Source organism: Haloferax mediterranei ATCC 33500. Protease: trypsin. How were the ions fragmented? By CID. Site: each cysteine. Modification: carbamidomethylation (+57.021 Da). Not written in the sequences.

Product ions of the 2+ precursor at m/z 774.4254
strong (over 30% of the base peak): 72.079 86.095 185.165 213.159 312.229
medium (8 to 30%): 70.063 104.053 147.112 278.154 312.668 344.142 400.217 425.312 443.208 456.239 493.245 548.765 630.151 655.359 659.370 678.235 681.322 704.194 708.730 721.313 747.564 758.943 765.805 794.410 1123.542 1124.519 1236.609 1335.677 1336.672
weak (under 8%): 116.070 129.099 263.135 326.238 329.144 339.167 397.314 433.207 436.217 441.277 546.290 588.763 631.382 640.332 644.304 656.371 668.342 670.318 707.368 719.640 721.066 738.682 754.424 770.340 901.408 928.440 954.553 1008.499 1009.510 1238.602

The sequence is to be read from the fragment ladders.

The 2+ precursor at m/z 774.4254 corresponds to a neutral mass of 1546.836 Da.

y ladder, read from the C-terminal end, beginning with water plus a proton (19.018):
y1 147.112: +128.094 = K
y2 278.154: +131.042 = M
y4 436.217: +158.063 = perhaps A + S, or G + T (order unknown)
y5 493.245: +57.028 = G
y7 681.322: +188.077 = perhaps G + M, or S + T (order unknown)
y8 794.410: +113.088 = L/I
y10 1008.499: +214.089 = perhaps D + V (order unknown)
y11 1123.542: +115.043 = D
y12 1236.609: +113.067 = L/I
y13 1335.677: +99.068 = V
Gap from the last y ion to MH+: 212.17 = perhaps L/I + V (order unknown)

Beginning at a proton (1.007), read the b ions from the N-terminus:
b2 213.159: +212.152 = perhaps L/I + V (order unknown)
b3 312.229: +99.070 = V
b4 425.312: +113.083 = L/I
b6 655.359: +230.047 = possibly D + D
b7 754.424: +99.065 = V
b9 954.553: +200.129 = perhaps L/I + S, or T + V (order unknown)

Given the precursor mass, the b ion at 655.359 and the y ion at 1008.499 break bonds that are 115.01 apart: D
Given the precursor mass, the b ion at 954.553 and the y ion at 681.322 break bonds that are 87.02 apart: S
Given the precursor mass, the b ion at 954.553 and the y ion at 493.245 break bonds that are 101.05 apart: T

Combined: [212.152]VLDDVLSTG[158.063]MK. These steps give only the mass of each gap. Read L as L or I.

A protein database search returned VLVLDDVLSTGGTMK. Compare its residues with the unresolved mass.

VL accounts for the 212.152 gap (calc. 212.152).
GT accounts for the 158.063 gap (calc. 158.069).
Whole peptide: calculated 1546.828 Da, measured 1546.836.

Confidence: 99%
Annotation:
| m/z | ion |
|---|---|
| 147.112 | y1 |
| 278.154 | y2 |
| 436.217 | y4 |
| 493.245 | y5 |
| 681.322 | y7 |
| 794.410 | y8 |
| 1008.499 | y10 |
| 1123.542 | y11 |
| 1236.609 | y12 |
| 1335.677 | y13 |
| 668.342 | y13²⁺ |
| 213.159 | b2 |
| 312.229 | b3 |
| 425.312 | b4 |
| 655.359 | b6 |
| 754.424 | b7 |
| 954.553 | b9 |
| 185.165 | a2 |
| 397.314 | a4 |
| 344.142 | int LDD |
| 72.079 | imm V |
| 86.095 | imm L/I |
| 104.053 | imm M |
| 1009.510 | y10 13C |
| 1336.672 | y13 13C |